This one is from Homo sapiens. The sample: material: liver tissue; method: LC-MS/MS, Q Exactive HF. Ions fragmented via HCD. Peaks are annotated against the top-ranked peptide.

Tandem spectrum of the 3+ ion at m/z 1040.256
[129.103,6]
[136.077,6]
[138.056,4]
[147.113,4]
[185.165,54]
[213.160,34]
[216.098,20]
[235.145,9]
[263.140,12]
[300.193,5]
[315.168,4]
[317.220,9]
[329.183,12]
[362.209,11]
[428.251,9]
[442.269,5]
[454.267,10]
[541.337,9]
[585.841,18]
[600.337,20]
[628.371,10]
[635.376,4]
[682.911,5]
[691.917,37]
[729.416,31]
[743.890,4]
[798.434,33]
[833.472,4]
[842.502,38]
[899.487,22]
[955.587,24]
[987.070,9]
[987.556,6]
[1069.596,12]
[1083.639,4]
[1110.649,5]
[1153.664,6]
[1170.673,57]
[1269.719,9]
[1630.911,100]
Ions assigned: 147.113 = y1 +K, 600.337 = y6, 798.434 = y8 +PT, 899.487 = y9 +T, 1069.596 = y11 +GI, 1269.719 = y13 +VT, 1630.911 = y16 +YVV, 1110.649 = b20++, 129.103 = y1-H2O, 315.168 = y3-H2O, 585.841 = b10-H2O++, 235.145 = internal YV-CO, 263.140 = internal YV, 300.193 = internal VVT, 362.209 = internal YVV, 136.077 = immonium Y
First choice: SALERLKHRPDGKYVVVTGITPTPLGEGK
Estimated probability: 0.90
PTMs: none; Chemical formula: C139H232N40O41; Calculated monoisotopic mass: 3117.7299 Da; Intensity explained: 40%; Protein match: C-1-tetrahydrofolate synthase, cytoplasmic (MTHFD1, P11586); Position in protein: 358-386; Species: Homo sapiens; Neutral mass: 3117.746 Da